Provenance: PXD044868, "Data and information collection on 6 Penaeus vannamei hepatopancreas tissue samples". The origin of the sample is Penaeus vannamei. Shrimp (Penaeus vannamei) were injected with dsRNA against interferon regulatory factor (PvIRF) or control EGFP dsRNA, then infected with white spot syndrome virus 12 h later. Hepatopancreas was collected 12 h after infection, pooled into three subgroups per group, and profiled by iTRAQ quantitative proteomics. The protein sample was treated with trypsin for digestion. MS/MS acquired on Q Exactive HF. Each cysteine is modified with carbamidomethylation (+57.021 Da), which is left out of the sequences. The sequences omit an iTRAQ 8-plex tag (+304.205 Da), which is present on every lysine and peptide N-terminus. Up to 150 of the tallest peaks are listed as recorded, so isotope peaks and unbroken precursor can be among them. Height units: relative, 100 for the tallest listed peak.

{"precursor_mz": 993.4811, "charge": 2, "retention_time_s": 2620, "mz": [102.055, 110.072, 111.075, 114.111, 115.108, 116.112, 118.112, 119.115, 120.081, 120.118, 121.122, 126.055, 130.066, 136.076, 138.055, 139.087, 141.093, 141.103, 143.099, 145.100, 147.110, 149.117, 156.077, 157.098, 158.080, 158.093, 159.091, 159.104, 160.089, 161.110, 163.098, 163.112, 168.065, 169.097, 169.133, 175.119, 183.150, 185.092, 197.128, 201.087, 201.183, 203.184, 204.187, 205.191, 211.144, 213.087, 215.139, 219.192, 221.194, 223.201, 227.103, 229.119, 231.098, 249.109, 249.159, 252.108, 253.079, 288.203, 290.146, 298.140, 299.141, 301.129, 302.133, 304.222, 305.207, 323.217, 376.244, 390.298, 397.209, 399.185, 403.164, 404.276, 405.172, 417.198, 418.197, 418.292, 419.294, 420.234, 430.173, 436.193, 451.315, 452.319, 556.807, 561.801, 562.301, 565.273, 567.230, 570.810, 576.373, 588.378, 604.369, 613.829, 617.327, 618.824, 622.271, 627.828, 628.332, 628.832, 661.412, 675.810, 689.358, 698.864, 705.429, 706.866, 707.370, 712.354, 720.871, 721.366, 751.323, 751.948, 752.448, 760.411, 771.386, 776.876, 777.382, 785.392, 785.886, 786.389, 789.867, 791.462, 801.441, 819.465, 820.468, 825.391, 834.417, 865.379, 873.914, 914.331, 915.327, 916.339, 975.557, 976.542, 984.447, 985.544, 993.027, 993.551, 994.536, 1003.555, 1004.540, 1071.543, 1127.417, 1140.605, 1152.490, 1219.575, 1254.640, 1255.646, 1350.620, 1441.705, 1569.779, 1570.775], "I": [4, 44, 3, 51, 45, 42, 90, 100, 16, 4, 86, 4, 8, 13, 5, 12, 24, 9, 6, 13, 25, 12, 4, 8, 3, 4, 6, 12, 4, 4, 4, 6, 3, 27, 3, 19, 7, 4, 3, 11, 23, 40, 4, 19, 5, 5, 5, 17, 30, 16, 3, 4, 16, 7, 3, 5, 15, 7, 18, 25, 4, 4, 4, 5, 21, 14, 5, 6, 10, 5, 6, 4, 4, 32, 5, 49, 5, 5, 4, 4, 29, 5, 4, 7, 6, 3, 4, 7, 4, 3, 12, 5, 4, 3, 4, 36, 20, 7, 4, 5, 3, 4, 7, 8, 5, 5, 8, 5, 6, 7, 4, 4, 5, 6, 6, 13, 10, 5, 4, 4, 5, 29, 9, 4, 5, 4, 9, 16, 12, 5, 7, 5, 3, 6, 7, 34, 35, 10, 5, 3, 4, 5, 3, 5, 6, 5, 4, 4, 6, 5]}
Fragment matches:
* 102.055 = y1-H2O
* 110.072 = immonium H
* 111.075 = immonium H isotope
* 114.111 = tag reporter
* 115.108 = tag reporter
* 116.112 = tag reporter
* 118.112 = tag reporter
* 119.115 = tag reporter
* 120.118 = tag reporter
* 121.122 = tag reporter
* 159.091 = immonium W
* 231.098 = y2-H2O
* 249.109 = y2
* 298.140 = EPA internal
* 299.141 = EPA internal isotope
* 302.133 = y3-H2O
* 390.298 = a1
* 399.185 = y4-H2O
* 417.198 = y4
* 418.292 = b1
* 419.294 = b1 isotope
* 430.173 = NWE internal
* 436.193 = NPSH internal
* 561.801 = b7-H2O++
* 562.301 = b7-H2O++ isotope
* 567.230 = HNWE internal
* 570.810 = b7++
* 576.373 = a2
* 604.369 = b2
* 618.824 = b8-H2O++
* 622.271 = PSHNW internal
* 627.828 = b8++
* 628.332 = b8++ isotope
* 628.832 = b8++ 2nd isotope
* 705.429 = b3
* 712.354 = b9-NH3++
* 720.871 = b9++
* 776.876 = b10-NH3++
* 777.382 = b10-NH3++ isotope
* 785.392 = b10++
* 801.441 = b4-H2O
* 819.465 = b4
* 820.468 = b4 isotope
* 825.391 = b11-NH3++
* 975.557 = a6
* 985.544 = b6-H2O
* 1003.555 = b6
* 1140.605 = b7
* 1254.640 = b8
* 1255.646 = b8 isotope
* 1569.779 = b10
* 1570.775 = b10 isotope
Assignment: LWTNPSHNWEPAET (confidence 0.99)
Mods: only the fixed ones | Calculated mass: 1984.9586 Da | Matched intensity: 50% | Backbone bonds with an ion: 10 of 13 | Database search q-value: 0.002 | Measured neutral mass: 1984.948 Da | Termini: one end was not made by the enzyme | Order taken from the database: P5-S6, P11-A12, E13-T14